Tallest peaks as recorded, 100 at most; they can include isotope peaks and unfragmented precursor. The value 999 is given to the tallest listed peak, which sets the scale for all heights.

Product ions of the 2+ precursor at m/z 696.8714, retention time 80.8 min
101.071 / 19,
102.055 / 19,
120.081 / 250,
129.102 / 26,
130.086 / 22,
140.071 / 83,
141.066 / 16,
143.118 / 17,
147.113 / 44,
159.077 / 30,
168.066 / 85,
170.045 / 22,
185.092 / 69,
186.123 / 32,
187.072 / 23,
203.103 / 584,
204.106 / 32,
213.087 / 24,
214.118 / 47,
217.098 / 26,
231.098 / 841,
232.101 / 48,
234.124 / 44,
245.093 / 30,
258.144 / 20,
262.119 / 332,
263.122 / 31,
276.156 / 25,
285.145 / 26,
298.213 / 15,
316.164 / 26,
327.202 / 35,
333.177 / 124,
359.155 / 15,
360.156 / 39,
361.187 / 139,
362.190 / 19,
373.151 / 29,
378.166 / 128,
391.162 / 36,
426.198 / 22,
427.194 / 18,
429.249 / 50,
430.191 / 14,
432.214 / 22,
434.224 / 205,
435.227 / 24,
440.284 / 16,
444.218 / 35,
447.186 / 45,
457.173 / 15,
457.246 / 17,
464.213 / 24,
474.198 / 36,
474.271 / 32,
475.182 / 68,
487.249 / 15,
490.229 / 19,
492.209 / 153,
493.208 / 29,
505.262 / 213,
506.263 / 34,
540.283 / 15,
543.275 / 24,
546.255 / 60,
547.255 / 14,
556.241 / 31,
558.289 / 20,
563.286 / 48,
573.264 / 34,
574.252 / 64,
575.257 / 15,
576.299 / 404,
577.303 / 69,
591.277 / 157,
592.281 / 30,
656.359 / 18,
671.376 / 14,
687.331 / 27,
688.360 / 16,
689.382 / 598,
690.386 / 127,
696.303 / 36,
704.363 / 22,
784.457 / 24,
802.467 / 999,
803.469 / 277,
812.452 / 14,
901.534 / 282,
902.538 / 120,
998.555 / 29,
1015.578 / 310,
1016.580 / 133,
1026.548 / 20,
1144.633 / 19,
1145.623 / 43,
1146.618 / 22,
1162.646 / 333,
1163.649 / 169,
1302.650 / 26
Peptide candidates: {"TEFNVILAATGEK": "99%"}
Modified residues: none; Monoisotopic mass: 1391.7296 Da; Precursor error: -1.0 ppm; Cleavages seen: 11 of 12; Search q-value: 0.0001; Observed mass: 1391.728 Da; Order not shown by the fragments: T1-E2
Marked peaks: 802.467 (y_8+) | 231.098 (b_2+) | 689.382 (y_7+) | 203.103 (a_2+) | 576.299 (y_6+) | 1162.646 (y_11+) | 262.119 (internal FN) | 1015.578 (y_10+) | 901.534 (y_9+) | 803.469 (y_8+ M+1) | 120.081 (immonium F) | 505.262 (y_5+) | 434.224 (y_4+) | 1163.649 (y_11+ M+1) | 591.277 (b_5+) | 492.209 (b_4+) | 361.187 (internal FNV) | 1016.580 (y_10+ M+1) | 378.166 (b_3+) | 690.386 (y_7+ M+1) | 333.177 (y_3+) | 902.538 (y_9+ M+1) | 577.303 (y_6+ M+1) | 475.182 (b_4-NH3+) | 574.252 (b_5-NH3+) | 563.286 (a_5+) | 232.101 (b_2+ M+1) | 214.118 (internal NV) | 234.124 (internal FN-CO) | 147.113 (y_1+) | 1145.623 (y_11-NH3+) | 360.156 (b_3-H2O+) | 474.198 (b_4-H2O+) | 391.162 (internal EFN) | 327.202 (internal NVI) | 506.263 (y_5+ M+1) | 573.264 (b_5-H2O+) | 186.123 (internal NV-CO) | 474.271 (internal FNVI) | 204.106 (a_2+ M+1) | 263.122 (internal FN M+1) | 592.281 (b_5+ M+1) | 159.077 (internal TG) | 493.208 (b_4+ M+1) | 373.151 (internal EFN-H2O) | 998.555 (y_10-NH3+) | 687.331 (b_6-NH3+) | 129.102 (y_1-H2O+) | 276.156 (y_2+) | 784.457 (y_8-H2O+) | 435.227 (y_4+ M+1) | 464.213 (a_4+) | 213.087 (b_2-H2O+) | 187.072 (internal GE) | 1146.618 (y_11-NH3+ M+1) | 704.363 (b_6+) | 130.086 (y_1-NH3+) | 558.289 (y_6-H2O+) | 258.144 (y_2-H2O+) | 490.229 (internal EFNV) | 1144.633 (y_11-H2O+) | 102.055 (immonium E) | 362.190 (internal FNV M+1) | 141.066 (internal TG-H2O) | 440.284 (internal NVIL) | 688.360 (precursor-NH3++) | 575.257 (b_5-NH3+ M+1) | 487.249 (y_5-H2O+) | 359.155 (internal ATGE) | 298.213 (internal ILA) | 671.376 (y_7-H2O+)

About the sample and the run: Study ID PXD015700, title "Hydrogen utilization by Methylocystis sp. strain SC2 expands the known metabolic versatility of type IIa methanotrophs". Sample from Methylocystis hydrogenophila. Cell pellets lysed by sonication in 2% sodium deoxycholate with TCEP at 95 °C, alkylated with iodoacetamide, digested with LysC and trypsin, SDC removed with TFA, C18 desalted; label-free LC-MS/MS on Q Exactive. Conditions of this sample: strain: SC2; material: cells. The sample was digested using trypsin. Acquisition instrument: Q Exactive.